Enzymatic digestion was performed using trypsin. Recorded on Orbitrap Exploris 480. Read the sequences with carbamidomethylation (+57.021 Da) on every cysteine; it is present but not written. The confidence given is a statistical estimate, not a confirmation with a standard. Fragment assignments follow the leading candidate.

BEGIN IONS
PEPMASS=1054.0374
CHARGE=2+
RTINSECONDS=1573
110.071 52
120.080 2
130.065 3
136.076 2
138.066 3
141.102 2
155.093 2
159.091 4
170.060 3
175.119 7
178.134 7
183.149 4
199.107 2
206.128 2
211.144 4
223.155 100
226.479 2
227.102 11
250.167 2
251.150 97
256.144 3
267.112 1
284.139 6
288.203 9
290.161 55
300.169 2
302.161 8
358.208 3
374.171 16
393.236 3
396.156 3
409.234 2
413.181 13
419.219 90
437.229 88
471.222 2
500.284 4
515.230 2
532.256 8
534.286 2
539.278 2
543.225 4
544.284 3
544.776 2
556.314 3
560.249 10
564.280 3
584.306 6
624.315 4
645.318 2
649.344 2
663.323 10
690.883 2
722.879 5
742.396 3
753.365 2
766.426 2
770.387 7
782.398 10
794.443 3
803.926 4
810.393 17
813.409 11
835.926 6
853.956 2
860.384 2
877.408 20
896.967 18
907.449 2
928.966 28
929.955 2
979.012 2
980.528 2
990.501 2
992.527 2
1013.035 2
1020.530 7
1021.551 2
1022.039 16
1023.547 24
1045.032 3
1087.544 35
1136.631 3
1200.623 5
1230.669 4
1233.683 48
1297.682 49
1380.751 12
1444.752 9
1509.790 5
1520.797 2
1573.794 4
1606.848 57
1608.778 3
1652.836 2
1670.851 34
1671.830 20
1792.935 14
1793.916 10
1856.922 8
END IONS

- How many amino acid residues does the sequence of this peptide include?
  It has 17 residues.

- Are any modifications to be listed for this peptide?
  Yep: oxidation on M14.

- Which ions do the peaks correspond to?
  175.12 y1 | 288.20 y2 | 564.28 y4 | 877.41 y7 | 990.50 y8 | 1087.54 y9 | 1200.62 y10 | 1297.68 y11 | 649.34 y11²⁺ | 1444.75 y12 | 722.88 y12²⁺ | 1573.79 y13 | 1670.85 y14 | 835.93 y14²⁺ | 1856.92 y15 | 928.97 y15²⁺ | 251.15 b2 | 437.23 b3 | 534.29 b4 | 663.32 b5 | 810.39 b6 | 907.45 b7 | 1020.53 b8 | 1230.67 b10 | 500.28 y4-CH4SO | 813.41 y7-CH4SO | 860.38 y7-NH3 | 1023.55 y9-CH4SO | 1136.63 y10-CH4SO | 1233.68 y11-CH4SO | 1380.75 y12-CH4SO | 690.88 y12-CH4SO²⁺ | 1509.79 y13-CH4SO | 1606.85 y14-CH4SO | 1652.84 y14-H2O | 803.93 y14-CH4SO²⁺ | 1792.94 y15-CH4SO | 896.97 y15-CH4SO²⁺ | 419.22 b3-H2O | 645.32 b5-H2O | 223.16 a2 | 409.23 a3 | 782.40 a6 | 1022.04 p-CH4SO²⁺ | 1045.03 p-H2O²⁺ | 183.15 internal-PL-CO | 199.11 internal-PE-CO | 211.14 internal-PL | 227.10 internal-PE | 256.14 internal-WP-CO | 284.14 internal-WP | 300.17 internal-IW | 374.17 internal-PEF | 413.18 internal-WPE | 471.22 internal-PEFP | 560.25 internal-WPEF | 584.31 internal-PEFPL | 110.07 imm H | 120.08 imm F | 159.09 imm W

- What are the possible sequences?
  - HIWPEFPLPLPSEM[Oxidation]EIR, confident, 99%

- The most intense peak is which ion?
  The peak at m/z 223.155 is assigned to a2, which represents the first 2 residues (HI), charge 1+, minus CO.

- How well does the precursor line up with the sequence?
  Expected m/z 1054.0377; deviation -0.3 ppm.